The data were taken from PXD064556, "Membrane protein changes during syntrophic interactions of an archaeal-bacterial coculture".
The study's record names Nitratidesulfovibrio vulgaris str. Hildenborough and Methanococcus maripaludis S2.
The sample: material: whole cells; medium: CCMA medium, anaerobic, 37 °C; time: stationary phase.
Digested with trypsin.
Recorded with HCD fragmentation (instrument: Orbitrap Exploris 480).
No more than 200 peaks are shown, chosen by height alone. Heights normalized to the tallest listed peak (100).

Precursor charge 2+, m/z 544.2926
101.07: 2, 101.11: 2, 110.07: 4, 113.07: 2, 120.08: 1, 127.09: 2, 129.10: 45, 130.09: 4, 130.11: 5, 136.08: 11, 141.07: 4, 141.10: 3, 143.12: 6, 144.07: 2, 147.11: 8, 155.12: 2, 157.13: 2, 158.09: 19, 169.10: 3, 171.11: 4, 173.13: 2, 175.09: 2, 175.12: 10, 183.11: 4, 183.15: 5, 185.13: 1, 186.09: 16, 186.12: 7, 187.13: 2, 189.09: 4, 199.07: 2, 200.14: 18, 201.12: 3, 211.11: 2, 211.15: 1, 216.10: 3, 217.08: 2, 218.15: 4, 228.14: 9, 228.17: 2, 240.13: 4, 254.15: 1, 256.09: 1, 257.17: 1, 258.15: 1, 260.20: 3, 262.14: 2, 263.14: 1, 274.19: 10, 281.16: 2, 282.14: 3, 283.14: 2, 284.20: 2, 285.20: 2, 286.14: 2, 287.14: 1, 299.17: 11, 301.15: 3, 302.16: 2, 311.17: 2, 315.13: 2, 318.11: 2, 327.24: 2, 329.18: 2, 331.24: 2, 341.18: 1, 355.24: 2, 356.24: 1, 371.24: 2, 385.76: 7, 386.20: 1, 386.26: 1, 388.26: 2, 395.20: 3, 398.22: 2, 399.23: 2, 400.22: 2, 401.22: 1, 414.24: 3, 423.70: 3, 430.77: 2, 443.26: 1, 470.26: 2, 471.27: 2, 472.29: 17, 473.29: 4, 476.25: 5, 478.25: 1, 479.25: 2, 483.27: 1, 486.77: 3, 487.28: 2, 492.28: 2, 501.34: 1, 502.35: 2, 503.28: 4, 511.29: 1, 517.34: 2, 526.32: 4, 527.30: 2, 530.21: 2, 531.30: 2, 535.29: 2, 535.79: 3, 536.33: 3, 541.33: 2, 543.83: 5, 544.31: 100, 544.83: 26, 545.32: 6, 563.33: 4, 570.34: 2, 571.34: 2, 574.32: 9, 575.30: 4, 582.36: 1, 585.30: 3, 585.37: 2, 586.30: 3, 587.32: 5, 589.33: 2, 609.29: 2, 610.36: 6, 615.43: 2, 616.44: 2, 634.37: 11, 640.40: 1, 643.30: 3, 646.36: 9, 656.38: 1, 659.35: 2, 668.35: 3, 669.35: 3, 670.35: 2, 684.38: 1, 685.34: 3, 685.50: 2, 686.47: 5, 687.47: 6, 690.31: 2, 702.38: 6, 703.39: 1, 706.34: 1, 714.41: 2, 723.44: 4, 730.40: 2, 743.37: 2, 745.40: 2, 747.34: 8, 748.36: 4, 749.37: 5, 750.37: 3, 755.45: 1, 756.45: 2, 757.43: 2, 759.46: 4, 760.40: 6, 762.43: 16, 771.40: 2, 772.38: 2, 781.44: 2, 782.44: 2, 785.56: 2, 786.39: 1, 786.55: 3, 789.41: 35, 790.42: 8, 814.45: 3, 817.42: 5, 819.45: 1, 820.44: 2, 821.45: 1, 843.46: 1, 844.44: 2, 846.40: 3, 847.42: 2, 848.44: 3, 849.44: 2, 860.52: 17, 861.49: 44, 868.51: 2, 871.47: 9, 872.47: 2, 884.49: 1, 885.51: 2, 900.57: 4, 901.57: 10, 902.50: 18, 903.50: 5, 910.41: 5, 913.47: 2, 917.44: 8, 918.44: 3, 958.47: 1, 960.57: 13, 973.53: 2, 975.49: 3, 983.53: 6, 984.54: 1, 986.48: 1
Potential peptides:
- NALSQADQLK | very high, 99%
Modified residues: none | Calculated monoisotopic mass: 1086.5669 Da | Share of listed intensity explained: 24% | From protein: Heterodisulfide reductase, putative (DVU_0848, Q72DT1) | Location: 149-158 | Observed mass: 1086.571 Da | Order not shown by the fragments: none
Fragment annotation:
mz,ion
129.10,y1-H2O
789.41,y7
158.09,a2
902.50,y8
186.09,b2
299.17,b3
574.32,y5
147.11,y1
790.42,y7 13C
702.38,y6
903.50,y8 13C
130.11,y1-H2O 13C
503.28,y4
130.09,y1-NH3
282.14,b3-NH3
585.30,b6
260.20,y2
388.26,y3
329.18,int(LSQ)
101.07,imm. Q
400.22,int(ALSQ)
101.11,imm. K
535.29,prec-H2O++
315.13,int(QAD)
281.16,b3-H2O
771.40,y7-H2O
311.17,int(LSQ-H2O)
772.38,y7-NH3
973.53,y9
703.39,y6 13C
401.22,int(ALSQ) 13C
884.49,y8-H2O
386.20,b4
Apparently also in the isolation window: KGEVPVIYGDGNQTR, charge 3, m/z 544.95; its peaks: y1 175.12, b2 186.12, b4 414.24, b5 511.29, y5 575.30, b6 610.36, b7 723.44, y7 747.34, y8 910.41